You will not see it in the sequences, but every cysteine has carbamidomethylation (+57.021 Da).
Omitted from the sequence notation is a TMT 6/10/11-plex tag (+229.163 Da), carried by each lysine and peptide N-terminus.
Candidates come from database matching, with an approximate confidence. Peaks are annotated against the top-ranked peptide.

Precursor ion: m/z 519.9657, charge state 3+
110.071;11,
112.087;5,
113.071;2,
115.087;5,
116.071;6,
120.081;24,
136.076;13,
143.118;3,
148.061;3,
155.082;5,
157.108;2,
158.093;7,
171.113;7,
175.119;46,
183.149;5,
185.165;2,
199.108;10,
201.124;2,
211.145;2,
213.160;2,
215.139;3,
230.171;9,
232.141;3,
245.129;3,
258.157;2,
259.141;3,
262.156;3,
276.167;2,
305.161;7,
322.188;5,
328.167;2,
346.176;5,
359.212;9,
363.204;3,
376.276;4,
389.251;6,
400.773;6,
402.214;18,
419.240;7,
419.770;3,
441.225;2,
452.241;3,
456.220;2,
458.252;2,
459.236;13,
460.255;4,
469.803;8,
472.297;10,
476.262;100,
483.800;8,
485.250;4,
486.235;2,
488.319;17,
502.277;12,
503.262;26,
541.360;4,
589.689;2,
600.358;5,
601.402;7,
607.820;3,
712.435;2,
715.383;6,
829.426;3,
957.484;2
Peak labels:
y1	175.12
y2	276.17
y3	389.25
y4	488.32
y5	601.40
b1	359.21
b2	472.30
b3	600.36
b4	715.38
b5	829.43
b6	957.48
y1-H2O	157.11
y1-NH3	158.09
y2-H2O	258.16
y2-NH3	259.14
y6-NH3	712.44
R-NH3 immonium	112.09
whole tag	230.17
Plausible peptides:
1. ELQDNQIVLTR (confidence 0.99)
Modified residues: only the fixed ones
Cleavages seen: 10 of 10
Neutral mass: 1556.875 Da
Stretches of unproven order: none

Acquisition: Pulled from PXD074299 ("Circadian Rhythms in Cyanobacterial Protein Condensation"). This sample is of Synechococcus elongatus PCC 7942 = FACHB-805 origin. Experimental condition: strain: PCC 7942; time: dawn; extract: insoluble pellet fraction. Digestion: trypsin. The peptide ions were fragmented by HCD; the mass spectrometer was Orbitrap Fusion Lumos.